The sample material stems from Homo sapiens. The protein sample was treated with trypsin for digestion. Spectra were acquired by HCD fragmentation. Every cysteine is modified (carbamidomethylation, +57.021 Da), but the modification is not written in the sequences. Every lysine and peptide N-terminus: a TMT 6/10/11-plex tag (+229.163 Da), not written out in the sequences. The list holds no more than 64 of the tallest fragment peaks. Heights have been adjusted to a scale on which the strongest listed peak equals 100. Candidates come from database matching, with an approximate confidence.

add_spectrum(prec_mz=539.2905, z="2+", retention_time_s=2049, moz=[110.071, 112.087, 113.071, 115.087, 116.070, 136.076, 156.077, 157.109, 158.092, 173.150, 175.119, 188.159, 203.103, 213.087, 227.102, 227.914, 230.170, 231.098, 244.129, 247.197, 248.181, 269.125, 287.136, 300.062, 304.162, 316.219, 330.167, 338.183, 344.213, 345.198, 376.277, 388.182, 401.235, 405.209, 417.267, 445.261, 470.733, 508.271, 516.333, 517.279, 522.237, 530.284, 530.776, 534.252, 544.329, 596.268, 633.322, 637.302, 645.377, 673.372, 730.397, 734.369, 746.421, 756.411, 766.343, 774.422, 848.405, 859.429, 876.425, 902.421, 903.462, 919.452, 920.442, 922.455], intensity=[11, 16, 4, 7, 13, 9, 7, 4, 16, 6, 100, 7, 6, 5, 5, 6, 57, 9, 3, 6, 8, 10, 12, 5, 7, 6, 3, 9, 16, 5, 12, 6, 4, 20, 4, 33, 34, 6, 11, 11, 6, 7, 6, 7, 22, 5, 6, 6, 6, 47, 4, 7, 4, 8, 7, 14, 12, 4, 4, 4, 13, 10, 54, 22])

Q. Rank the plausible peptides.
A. {"NTVETER": "99%"}

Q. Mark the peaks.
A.
175.119 y1
304.162 y2
405.209 y3
534.252 y4
633.322 y5
734.369 y6
344.213 b1
445.261 b2
544.329 b3
673.372 b4
774.422 b5
903.462 b6
157.109 y1-18
158.092 y1-17
287.136 y2-17
388.182 y3-17
756.411 b5-18
316.219 a1
417.267 a2
516.333 a3
645.377 a4
746.421 a5
530.284 prec-18^2
530.776 prec-17^2
203.103 internal-ET-28
213.087 internal-ET-18
231.098 internal-ET
330.167 internal-TVE
112.087 imm. R-17
230.170 whole tag

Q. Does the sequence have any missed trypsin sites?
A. Missed sites: 0.

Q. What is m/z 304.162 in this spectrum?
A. m/z 304.162 = y2; the last 2 residues (ER), charge 1+.